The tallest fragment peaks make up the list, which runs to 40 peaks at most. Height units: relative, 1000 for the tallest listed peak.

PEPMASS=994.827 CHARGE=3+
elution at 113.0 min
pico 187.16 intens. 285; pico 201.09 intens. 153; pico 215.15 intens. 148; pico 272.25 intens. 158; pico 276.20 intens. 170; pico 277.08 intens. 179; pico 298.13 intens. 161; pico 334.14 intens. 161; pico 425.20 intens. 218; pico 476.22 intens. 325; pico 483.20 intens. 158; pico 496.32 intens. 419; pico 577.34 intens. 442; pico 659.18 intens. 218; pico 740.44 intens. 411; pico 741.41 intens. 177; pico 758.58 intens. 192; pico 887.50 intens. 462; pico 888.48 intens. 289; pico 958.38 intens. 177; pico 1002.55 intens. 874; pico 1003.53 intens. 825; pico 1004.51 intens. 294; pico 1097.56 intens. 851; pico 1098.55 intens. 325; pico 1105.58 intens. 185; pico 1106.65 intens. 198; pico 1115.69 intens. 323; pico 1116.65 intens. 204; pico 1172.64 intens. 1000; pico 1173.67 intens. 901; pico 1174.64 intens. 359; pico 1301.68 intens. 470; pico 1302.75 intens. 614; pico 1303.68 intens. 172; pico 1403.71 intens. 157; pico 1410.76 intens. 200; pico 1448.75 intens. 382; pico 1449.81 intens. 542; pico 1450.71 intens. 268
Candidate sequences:
1) TLSSSTQASLEIDSLFEGIDFYTSITR selected as M+1 (prob. 40%)
Precursor neutral mass: 2981.459 Da (M+1 peak)
Annotation: a2 at 187.16 | b2 at 215.15 | y2 at 276.20 | b5 or y4 at 476.22 | y5 or b6 at 577.34 | y6 at 740.44 | y6 M+1 at 741.41 | b15-18^2 at 758.58 | y7 at 887.50 | y7 M+1 at 888.48 | y8 at 1002.55 | y9-18 at 1097.56 | y9-18 M+1 at 1098.55 | b11 at 1105.58 | y9 at 1115.69 | y9 M+1 at 1116.65 | y10 at 1172.64 | y10 M+1 at 1173.67 | y11 at 1301.68 | y12 at 1448.75

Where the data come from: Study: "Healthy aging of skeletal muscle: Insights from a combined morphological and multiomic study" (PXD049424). The sample comes from Homo sapiens. Conditions of this sample: material: skeletal muscle biopsy; clinical group: healthy (no neuromuscular disorder); extract: whole tissue protein lysate, tryptic digest. Proteins were digested with trypsin. Mass spectrometer: Orbitrap Fusion Lumos. Fragmentation method: HCD. Expect fragment mass errors of up to 0.5 m/z.